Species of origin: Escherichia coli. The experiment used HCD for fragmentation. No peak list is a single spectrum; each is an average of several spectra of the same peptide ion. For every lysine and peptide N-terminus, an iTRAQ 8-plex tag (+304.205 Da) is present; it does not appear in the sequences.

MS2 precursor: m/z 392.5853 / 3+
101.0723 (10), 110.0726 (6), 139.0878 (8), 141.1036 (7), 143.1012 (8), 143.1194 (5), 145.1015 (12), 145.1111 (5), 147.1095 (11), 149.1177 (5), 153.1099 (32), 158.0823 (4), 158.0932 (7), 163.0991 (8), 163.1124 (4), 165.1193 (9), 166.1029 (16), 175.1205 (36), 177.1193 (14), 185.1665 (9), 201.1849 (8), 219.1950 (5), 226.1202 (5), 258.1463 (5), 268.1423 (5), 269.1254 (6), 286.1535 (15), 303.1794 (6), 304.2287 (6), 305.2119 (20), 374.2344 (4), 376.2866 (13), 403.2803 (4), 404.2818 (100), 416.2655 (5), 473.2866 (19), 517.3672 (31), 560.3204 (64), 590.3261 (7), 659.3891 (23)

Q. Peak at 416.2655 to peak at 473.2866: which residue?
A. The observed gap, 57.0211, agrees with the residue mass of glycine (G), 57.0215.

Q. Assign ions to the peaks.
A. 175.1205 y1 +R; 303.1794 y2 +Q; 416.2655 y3 +L; 473.2866 y4 +G; 560.3204 y5 +S; 659.3891 y6 +V; 404.2818 b1 +V; 517.3672 b2 +I; 158.0932 y1-17; 286.1535 y2-17; 376.2866 a1; 258.1463 internal-SGL; 101.0723 Imm-Q; 305.2119 tag ion

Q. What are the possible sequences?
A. VIVSGLQR (0.99)

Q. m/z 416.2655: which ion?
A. The peak at m/z 416.2655 is y3: the last 3 residues (LQR), charge 1+.

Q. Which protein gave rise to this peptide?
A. Multidrug resistance protein MdtE (mdtE, P37636), residues 355 to 362.

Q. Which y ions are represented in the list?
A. y1, y2, y3, y4, y5 and y6.

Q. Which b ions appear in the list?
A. b1 and b2.